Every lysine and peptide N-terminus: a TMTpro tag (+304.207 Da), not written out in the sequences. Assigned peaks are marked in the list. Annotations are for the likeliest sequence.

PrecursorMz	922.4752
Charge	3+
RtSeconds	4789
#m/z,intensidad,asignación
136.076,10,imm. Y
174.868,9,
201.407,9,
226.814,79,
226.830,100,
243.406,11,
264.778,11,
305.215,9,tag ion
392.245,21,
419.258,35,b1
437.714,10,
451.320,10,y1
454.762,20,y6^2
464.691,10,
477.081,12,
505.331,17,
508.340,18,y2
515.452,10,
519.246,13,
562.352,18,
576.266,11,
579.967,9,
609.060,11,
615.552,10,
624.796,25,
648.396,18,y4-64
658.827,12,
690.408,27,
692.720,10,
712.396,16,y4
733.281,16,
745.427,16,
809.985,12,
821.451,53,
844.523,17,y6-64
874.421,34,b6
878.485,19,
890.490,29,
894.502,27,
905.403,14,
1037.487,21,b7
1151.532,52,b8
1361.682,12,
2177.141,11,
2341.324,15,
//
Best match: NPGADDYNPLYIYGPVGM(+15.99)GK [fairly high, 90%]
Modified residues: oxidation on M18 | Molecular formula: C113[13C]14H191N25[15N]4O37S | Monoisotopic mass: 2764.4027 Da | Error: +0.4 ppm | Backbone bonds with an ion: 8 of 19 | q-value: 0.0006 | Protein match: Chromosomal replication initiator protein DnaA (dnaA, Q6MRS1) | Residues: 160-179 | Measured neutral mass: 2764.404 Da | Residues whose order the peaks leave open: P2-D6, P9-G14, P15-V16, G17-M18

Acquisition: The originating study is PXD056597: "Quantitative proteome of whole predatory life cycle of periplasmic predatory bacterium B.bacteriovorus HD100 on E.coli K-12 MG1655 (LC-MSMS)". Origin (species): Bdellovibrio bacteriovorus HD100. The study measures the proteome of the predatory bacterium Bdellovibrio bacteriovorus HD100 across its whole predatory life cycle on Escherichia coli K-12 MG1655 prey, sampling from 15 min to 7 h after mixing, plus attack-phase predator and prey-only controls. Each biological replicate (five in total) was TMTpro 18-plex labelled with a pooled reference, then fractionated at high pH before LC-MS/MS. Conditions of this sample: strain: HD100 and K-12 MG1655; material: cell pellet; genotype: wild type; medium: Ca/HEPES buffer. The digesting enzyme was trypsin. The instrument used was Orbitrap Fusion Lumos.